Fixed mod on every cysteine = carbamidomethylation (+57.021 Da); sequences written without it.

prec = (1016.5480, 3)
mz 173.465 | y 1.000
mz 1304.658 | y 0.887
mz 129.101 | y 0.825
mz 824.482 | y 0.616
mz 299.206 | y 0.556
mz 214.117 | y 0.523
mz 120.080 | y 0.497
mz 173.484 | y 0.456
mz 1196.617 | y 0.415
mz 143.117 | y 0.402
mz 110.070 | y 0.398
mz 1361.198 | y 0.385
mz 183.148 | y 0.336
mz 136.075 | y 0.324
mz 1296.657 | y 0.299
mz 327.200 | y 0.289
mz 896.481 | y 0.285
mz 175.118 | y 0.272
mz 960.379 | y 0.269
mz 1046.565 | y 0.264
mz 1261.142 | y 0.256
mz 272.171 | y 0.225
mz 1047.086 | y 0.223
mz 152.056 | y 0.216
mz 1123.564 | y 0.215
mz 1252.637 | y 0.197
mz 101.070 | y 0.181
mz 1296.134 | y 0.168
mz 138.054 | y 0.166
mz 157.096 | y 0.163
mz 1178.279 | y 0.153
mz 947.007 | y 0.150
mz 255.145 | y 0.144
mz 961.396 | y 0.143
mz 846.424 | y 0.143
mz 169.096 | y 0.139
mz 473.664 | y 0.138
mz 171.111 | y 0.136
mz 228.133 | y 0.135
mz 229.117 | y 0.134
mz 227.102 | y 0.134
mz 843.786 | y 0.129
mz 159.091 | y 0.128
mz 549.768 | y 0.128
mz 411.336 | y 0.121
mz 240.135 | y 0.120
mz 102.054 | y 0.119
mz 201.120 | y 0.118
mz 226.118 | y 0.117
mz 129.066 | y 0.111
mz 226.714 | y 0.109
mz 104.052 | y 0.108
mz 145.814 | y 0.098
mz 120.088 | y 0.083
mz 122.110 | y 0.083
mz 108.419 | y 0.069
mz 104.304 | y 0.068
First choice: GVGIISEGNETVEDIAARLNIPVSQVNPR, 90%
PTMs: none
Elemental formula: C130H219N39O45
Theoretical neutral mass: 3046.6047 Da
Precursor mass error: +5.7 ppm
Intensity explained: 53%
Measured neutral mass: 3046.622 Da
Order not fixed by the main ion series: G1-V2, G8-E10, T11-D14, I15-I21, P22-N27
Peak assignments:
1304.658,y24(2+)
129.101,a2
824.482,y15(2+)
299.206,a4
214.117,b3
1196.617,y22(2+)
143.117,internal GI-CO
1361.198,y25(2+)
327.200,b4
896.481,y8
175.118,y1
1046.565,y19(2+)
1261.142,y23(2+)
272.171,y2
1252.637,y23-NH3(2+)
101.070,immonium Q
1296.134,y24-NH3(2+)
157.096,b2
255.145,y2-NH3
171.111,internal GI
228.133,internal LN
229.117,internal VE
102.054,immonium E
201.120,internal IS

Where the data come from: The sample comes from Homo sapiens. The sample: material: brain, cerebellar vermis; hemisphere: left; extract: TiO2 phosphopeptide enrichment. The proteins had been digested by trypsin. The peptide ions were fragmented by HCD; the mass spectrometer was Orbitrap Fusion.